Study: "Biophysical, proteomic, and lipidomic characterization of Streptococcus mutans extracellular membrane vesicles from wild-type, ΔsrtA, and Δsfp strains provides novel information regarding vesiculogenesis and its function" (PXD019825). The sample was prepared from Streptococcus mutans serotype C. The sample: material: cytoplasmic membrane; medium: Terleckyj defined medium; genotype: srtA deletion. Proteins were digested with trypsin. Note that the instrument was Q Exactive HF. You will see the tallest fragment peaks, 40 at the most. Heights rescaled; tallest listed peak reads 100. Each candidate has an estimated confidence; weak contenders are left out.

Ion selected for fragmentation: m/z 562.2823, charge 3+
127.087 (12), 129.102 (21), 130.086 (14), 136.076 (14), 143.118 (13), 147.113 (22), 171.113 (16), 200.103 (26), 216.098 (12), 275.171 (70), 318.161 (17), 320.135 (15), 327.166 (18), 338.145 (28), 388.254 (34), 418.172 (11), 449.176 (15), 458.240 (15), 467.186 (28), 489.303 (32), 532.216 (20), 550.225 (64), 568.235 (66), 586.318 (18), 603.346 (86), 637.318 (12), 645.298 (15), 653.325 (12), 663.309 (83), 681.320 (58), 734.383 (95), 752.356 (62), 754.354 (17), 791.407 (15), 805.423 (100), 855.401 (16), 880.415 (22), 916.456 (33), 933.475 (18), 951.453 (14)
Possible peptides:
1) EAHETIAQAMNTIGAK | 0.99
Monoisotopic mass: 1683.8250 Da | Error: +0.0 ppm | Explained intensity: 88% | Protein's organism: Streptococcus mutans | Neutral mass: 1683.825 Da
Fragment assignments: 147.113 [y1], 275.171 [y3], 388.254 [y4], 489.303 [y5], 603.346 [y6], 734.383 [y7], 805.423 [y8], 933.475 [y9], 338.145 [b3], 467.186 [b4], 568.235 [b5], 681.320 [b6], 752.356 [b7], 880.415 [b8], 951.453 [b9], 129.102 [y1-H2O], 130.086 [y1-NH3], 586.318 [y6-NH3], 916.456 [y9-NH3], 458.240 [y9-H2O²⁺], 320.135 [b3-H2O], 449.176 [b4-H2O], 550.225 [b5-H2O], 663.309 [b6-H2O], 653.325 [a6], 143.118 [IG-CO internal], 171.113 [IG internal], 200.103 [AQ internal], 216.098 [NT internal], 418.172 [AMNT internal]